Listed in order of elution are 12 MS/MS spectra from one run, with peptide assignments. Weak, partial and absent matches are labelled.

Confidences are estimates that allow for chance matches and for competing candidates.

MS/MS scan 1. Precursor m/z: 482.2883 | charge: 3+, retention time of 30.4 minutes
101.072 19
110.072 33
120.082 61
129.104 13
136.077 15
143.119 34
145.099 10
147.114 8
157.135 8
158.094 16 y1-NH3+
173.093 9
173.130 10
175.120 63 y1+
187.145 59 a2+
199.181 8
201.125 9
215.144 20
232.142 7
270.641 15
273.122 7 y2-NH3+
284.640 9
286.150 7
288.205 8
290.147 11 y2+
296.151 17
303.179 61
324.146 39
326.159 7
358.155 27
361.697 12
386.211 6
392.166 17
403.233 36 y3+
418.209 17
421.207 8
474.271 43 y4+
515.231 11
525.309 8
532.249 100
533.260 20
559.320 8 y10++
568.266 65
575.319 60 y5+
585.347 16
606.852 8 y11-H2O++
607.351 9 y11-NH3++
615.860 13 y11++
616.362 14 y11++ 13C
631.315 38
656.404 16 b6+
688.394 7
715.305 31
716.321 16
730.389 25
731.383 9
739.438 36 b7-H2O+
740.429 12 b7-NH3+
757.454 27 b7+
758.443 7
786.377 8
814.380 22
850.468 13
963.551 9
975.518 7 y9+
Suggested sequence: TILK(+14.02)DATLTALDR
Assignment confidence: probable

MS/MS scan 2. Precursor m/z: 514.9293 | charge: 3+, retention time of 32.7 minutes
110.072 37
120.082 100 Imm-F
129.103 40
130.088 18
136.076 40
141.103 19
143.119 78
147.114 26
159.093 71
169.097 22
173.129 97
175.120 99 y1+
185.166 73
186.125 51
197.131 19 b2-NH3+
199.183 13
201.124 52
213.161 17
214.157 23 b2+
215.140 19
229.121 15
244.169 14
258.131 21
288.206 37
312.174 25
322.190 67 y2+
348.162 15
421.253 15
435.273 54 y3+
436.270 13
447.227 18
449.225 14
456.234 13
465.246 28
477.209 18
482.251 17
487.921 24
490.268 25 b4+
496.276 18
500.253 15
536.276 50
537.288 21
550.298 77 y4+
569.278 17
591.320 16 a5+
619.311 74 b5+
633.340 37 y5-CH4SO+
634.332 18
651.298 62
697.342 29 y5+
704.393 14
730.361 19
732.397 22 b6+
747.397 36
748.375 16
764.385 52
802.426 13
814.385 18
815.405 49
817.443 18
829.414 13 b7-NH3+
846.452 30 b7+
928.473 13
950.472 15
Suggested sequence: AK(+14.02)FEELNM(+15.99)DLFR
Assignment confidence: probable

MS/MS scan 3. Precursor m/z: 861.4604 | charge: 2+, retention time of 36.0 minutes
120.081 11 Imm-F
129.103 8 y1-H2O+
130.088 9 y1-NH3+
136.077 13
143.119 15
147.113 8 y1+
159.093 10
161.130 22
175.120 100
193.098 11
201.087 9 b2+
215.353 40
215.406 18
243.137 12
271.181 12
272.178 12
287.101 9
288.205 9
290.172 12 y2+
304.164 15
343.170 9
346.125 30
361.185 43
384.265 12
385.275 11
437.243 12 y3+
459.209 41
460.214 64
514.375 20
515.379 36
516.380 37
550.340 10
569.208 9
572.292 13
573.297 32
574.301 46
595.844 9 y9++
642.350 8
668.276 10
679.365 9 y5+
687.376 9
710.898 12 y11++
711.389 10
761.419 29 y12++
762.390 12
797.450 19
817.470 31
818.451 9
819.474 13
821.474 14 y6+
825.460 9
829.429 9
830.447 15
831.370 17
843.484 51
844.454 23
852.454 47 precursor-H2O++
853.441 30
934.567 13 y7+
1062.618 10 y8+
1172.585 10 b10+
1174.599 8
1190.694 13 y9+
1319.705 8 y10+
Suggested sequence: EATTEQQLK(+14.02)ELFE(+14.02)K
Assignment confidence: likely
Next best: EATTEQQLK(+14.02)ELFEK(+14.02), unlikely
Localization is not certain.

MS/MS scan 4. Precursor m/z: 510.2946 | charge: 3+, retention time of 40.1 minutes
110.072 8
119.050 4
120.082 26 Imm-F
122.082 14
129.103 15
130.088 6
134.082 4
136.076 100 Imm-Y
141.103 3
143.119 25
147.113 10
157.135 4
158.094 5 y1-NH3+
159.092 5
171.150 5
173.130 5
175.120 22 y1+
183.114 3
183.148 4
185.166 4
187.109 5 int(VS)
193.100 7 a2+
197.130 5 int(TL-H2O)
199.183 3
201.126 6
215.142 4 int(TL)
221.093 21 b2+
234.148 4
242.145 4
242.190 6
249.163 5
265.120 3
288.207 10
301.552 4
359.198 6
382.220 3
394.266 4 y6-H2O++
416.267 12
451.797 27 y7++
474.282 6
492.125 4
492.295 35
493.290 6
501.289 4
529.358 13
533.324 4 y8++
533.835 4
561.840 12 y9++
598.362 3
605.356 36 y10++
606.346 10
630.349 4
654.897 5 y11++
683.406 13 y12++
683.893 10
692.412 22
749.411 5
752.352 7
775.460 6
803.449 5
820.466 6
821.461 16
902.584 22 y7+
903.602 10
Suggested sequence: YGVSGYPTLK(+28.03)IFR
Assignment confidence: likely

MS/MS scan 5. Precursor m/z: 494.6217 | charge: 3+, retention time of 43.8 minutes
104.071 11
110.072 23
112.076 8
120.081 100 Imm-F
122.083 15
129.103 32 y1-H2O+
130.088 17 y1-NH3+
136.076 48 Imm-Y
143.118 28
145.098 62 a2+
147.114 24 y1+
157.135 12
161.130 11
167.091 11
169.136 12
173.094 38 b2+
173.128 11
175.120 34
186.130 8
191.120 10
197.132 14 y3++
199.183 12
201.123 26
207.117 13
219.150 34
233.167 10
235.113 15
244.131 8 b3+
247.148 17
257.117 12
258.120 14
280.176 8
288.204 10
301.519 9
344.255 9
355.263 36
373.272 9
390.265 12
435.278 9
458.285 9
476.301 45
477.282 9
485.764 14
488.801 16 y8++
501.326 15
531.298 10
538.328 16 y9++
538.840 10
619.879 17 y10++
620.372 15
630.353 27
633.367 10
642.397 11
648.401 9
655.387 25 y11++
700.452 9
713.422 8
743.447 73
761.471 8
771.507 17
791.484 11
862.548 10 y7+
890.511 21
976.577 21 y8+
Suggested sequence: TAAYVNAIEK(+28.03)VFK
Assignment confidence: likely

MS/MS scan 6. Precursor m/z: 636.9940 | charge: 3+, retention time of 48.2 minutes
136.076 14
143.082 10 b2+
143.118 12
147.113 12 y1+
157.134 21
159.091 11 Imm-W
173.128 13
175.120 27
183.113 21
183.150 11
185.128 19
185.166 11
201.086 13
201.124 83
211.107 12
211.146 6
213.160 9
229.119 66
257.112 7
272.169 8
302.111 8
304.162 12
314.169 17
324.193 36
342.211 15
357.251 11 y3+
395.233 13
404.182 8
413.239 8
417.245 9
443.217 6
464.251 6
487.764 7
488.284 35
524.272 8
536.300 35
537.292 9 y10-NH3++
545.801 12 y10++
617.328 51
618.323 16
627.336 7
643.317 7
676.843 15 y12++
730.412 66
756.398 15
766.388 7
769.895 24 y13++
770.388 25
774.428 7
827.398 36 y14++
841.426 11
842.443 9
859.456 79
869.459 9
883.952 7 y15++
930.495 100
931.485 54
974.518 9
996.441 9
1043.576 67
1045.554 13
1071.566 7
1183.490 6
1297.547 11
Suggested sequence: AAIDWFDGK(+14.02)EFSGNPIK
Assignment confidence: unlikely
Next best: AAIDWFDGKE(+14.02)FSGNPIK, unlikely
Localization is not certain.

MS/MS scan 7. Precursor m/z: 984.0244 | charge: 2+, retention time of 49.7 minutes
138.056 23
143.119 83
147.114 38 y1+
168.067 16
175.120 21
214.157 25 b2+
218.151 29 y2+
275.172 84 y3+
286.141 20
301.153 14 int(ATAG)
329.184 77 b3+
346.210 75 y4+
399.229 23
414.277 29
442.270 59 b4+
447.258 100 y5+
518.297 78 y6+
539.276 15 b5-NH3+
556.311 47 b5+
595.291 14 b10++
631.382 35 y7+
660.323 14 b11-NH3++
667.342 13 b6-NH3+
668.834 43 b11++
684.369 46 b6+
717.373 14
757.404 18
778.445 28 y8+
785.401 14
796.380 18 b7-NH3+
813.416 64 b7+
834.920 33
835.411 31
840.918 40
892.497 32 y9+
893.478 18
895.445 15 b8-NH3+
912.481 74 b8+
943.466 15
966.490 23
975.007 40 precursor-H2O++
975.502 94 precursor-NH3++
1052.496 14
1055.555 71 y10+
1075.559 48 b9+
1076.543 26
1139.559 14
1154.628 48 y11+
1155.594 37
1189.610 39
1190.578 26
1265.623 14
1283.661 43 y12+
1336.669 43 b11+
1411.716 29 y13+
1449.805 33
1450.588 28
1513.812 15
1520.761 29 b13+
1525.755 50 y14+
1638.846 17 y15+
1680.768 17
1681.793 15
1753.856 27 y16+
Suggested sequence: AK(+14.02)DINQEVYNFLATAGAK
Assignment confidence: probable

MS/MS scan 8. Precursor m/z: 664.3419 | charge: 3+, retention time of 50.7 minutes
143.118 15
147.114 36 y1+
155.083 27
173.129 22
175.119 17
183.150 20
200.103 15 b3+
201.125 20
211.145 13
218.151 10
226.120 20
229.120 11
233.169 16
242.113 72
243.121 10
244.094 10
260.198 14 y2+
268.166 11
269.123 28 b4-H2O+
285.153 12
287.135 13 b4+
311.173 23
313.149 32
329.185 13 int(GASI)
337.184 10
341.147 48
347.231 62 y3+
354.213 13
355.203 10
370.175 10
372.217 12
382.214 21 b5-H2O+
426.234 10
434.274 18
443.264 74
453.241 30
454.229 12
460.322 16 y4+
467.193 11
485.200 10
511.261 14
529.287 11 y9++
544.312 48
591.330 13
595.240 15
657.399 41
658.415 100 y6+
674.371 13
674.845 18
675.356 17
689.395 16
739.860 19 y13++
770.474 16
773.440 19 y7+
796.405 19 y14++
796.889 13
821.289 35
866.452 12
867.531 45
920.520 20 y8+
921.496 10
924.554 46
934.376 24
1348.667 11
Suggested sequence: AGASIIGVNC(+47.98)HFDPTISLK
Assignment confidence: probable

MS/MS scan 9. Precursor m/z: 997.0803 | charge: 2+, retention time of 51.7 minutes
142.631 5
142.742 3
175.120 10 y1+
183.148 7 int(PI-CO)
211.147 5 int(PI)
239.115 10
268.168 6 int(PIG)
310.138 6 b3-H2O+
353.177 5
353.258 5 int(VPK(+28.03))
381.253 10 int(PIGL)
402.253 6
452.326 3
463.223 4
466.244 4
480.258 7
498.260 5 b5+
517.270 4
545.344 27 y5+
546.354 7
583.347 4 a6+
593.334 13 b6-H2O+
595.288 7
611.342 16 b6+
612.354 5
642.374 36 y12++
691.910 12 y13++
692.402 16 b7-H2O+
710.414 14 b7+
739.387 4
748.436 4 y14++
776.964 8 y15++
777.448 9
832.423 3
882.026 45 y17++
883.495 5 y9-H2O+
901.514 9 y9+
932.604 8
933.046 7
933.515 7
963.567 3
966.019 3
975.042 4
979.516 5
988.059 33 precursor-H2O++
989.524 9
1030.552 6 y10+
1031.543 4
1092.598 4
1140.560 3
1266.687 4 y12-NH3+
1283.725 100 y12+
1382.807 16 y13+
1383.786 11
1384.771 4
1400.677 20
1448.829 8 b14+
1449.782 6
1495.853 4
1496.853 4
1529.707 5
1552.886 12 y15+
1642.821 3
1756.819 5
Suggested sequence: ETPIGLVPK(+28.03)EGALDLSGLR
Assignment confidence: probable

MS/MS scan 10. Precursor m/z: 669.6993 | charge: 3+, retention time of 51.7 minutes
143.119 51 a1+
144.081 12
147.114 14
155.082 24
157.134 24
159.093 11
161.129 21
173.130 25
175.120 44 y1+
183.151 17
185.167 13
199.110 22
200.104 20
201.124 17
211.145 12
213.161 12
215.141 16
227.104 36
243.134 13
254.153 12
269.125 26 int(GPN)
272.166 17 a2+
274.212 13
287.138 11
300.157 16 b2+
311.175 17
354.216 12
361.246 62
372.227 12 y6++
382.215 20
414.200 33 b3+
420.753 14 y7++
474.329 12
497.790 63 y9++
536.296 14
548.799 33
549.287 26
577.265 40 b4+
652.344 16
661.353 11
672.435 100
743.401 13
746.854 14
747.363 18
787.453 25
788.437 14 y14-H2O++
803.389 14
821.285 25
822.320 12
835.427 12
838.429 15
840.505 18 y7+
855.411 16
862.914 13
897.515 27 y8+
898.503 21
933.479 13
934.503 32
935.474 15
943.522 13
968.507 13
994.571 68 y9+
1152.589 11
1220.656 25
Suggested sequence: (+57.02)-LENYPIPEPGPNEVLLR
Assignment confidence: likely

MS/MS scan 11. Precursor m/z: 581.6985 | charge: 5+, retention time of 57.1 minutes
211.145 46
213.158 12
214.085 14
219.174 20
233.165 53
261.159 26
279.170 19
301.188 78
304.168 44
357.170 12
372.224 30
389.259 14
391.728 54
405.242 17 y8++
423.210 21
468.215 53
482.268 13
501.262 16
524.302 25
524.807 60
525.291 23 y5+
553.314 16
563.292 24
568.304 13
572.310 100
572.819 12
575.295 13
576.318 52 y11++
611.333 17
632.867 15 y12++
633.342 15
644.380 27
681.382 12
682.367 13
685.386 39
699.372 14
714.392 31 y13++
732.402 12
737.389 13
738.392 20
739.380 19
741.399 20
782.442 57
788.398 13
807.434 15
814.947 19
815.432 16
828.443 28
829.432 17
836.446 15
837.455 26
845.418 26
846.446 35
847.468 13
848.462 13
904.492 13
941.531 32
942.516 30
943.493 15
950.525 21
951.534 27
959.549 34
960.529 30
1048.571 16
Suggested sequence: DGTTHQTSLELFM(+15.99)YLNEVAGK(+28.03)HGVGR
Assignment confidence: unlikely

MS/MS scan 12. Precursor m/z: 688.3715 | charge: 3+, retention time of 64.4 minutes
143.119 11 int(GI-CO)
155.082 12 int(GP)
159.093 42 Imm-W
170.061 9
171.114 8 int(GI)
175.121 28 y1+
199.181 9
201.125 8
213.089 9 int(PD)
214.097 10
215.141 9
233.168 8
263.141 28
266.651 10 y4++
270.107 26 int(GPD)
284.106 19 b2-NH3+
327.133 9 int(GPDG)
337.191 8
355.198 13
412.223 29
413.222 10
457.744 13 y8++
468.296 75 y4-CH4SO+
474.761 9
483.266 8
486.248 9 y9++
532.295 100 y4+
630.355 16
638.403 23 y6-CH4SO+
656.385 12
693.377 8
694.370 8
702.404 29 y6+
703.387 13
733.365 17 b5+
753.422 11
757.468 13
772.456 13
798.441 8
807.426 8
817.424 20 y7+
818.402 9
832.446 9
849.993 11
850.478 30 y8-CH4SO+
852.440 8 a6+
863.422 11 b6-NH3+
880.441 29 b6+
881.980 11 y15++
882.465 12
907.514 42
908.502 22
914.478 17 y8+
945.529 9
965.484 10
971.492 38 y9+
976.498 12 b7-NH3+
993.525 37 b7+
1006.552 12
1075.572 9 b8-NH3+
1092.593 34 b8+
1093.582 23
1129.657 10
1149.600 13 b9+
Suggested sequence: WNFEK(+28.03)FLVGPDGIPIM(+15.99)R
Assignment confidence: likely
Next best: WNFEK(+28.03)FLVGPDGIP(+15.99)IMR, unlikely
Localization is not certain.

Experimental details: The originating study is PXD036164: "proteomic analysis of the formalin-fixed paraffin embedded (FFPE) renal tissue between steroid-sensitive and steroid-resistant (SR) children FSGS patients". Sample source (organism): Homo sapiens. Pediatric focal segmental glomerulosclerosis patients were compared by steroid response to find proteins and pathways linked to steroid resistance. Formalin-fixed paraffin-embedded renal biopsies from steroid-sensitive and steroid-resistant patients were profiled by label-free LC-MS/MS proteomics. Recorded for this sample: material: kidney biopsy, formalin-fixed paraffin-embedded; clinical group: focal segmental glomerulosclerosis (children). The proteins had been digested by trypsin. Measured on Q Exactive HF (HCD).